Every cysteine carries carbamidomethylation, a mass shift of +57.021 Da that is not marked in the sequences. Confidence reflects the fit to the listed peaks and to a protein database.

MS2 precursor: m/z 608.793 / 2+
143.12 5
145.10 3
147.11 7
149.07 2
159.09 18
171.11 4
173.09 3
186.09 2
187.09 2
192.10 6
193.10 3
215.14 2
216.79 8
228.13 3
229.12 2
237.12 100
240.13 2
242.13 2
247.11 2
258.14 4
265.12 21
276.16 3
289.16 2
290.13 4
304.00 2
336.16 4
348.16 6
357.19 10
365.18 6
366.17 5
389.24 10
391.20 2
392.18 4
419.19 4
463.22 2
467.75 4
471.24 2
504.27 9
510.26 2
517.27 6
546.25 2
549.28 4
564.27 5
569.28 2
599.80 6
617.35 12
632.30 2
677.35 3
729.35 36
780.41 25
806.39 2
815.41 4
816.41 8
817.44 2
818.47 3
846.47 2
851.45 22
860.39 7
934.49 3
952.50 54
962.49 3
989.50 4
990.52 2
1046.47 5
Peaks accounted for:
ion	m/z
y2	289.16
y4	517.27
y5	632.30
y6	729.35
y6 2+	365.18
y7	860.39
y8	1046.47
b2	171.11
b3	357.19
y9-H2O 2+	564.27
a2	143.12
imm W	159.09
First choice: AVWMPDVENR
Confidence: high
Modified residues: none
Chemical formula: C53H81N15O16S
Matched intensity: 21%
Cleavages seen: 6 of 9
Protein match: Secretogranin-2 (SCG2, P20616)
Protein's organism: Bos taurus
Neutral mass: 1215.571 Da
Order not shown by the fragments: A1-V2, V7-E8, N9-R10
Probable co-eluting peptide: TYTAYLDLEK [z=2] - y1 147.11, b2 265.12, y2 276.16, b3 366.17, y3 389.24, y4 504.27, y5 617.35, y6 780.41, y7 851.45, y8 952.50

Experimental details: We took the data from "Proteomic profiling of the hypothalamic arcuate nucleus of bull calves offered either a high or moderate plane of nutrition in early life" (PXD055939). Organism(s): Bos taurus. Conditions of this sample: material: hypothalamic arcuate nucleus. Digestion enzyme: trypsin. Precursors were fragmented using HCD; instrument: Q Exactive HF.